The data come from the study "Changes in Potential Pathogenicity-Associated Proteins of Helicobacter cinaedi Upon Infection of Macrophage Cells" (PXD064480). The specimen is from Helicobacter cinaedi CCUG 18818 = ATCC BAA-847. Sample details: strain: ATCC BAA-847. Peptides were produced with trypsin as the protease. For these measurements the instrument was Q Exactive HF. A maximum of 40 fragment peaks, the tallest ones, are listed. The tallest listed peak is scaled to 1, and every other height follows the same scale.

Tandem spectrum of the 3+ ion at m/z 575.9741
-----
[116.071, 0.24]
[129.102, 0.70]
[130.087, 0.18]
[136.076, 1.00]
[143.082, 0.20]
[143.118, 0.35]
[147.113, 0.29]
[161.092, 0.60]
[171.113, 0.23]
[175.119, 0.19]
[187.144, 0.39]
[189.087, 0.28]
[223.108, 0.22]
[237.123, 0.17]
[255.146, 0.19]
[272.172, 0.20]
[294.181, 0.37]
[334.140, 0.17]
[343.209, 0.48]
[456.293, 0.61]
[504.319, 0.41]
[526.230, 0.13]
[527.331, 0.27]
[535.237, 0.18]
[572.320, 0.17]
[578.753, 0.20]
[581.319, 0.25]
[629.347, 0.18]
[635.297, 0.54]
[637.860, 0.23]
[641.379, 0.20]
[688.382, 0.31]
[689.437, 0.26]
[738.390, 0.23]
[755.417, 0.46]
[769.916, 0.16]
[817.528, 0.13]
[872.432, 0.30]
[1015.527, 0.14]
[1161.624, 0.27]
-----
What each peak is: y1 at 175.119, y2-NH3 at 255.146, y2 at 272.172, y3 at 343.209, y4 at 456.293, y5 at 527.331, b5 at 572.320, b6 at 629.347, y6 at 641.379, y7-NH3 at 738.390, y7 at 755.417, b9 at 872.432
Best hit: KC(cam)VLAGADGVNNAIAPR (0.99)
Elemental formula: C72H124N24O23S
Calculated monoisotopic mass: 1724.8992 Da
Precursor mass error: +0.7 ppm
From protein: Outer membrane protein (HCBAA847_0796, A0AAI8MLX4)
Location: 206-222
Taxon: Helicobacter cinaedi
Order not shown by the fragments: K1-A5, A7-G9